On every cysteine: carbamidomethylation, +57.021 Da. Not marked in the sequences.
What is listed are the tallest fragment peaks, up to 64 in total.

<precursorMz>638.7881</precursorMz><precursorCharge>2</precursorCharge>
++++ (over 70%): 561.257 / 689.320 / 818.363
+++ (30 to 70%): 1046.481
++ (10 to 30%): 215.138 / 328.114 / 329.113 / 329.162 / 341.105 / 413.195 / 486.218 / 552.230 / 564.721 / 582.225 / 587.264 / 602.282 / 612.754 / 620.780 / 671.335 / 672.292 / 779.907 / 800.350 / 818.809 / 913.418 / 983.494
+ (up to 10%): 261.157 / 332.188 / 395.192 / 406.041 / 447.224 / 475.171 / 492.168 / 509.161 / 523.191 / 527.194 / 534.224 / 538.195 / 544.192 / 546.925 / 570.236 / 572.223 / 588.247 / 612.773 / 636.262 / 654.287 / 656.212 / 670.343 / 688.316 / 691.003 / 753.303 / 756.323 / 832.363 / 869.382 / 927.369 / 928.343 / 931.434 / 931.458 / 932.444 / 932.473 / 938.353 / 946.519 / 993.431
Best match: ETDLEQNDANK - near certain, 99%
PTMs: none
Chemical formula: C50H81N15O24
Monoisotopic mass: 1275.5579 Da
Precursor error: +2.9 ppm
Intensity explained: 49%
Protein: Lipoprotein (SAMN05444388_105153, A0A1M5NWZ3)
Position in protein: 66-76
Protein's organism: Flavobacterium johnsoniae
Termini: one end was not made by the enzyme
Ions assigned:
261.157: y2
332.188: y3
447.224: y4
561.257: y5
689.320: y6
818.363: y7
931.458: y8
1046.481: y9
588.247: b5
672.292: y6-NH3
800.350: y7-H2O
328.114: b3-H2O
570.236: b5-H2O
927.369: b8-H2O
928.343: b8-NH3
486.218: internal DLEQ

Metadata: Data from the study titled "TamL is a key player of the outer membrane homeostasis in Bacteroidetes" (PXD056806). The sample originates from Flavobacterium johnsoniae. Experimental condition: medium: CYE medium. Protease used: trypsin. The instrument was timsTOF Pro.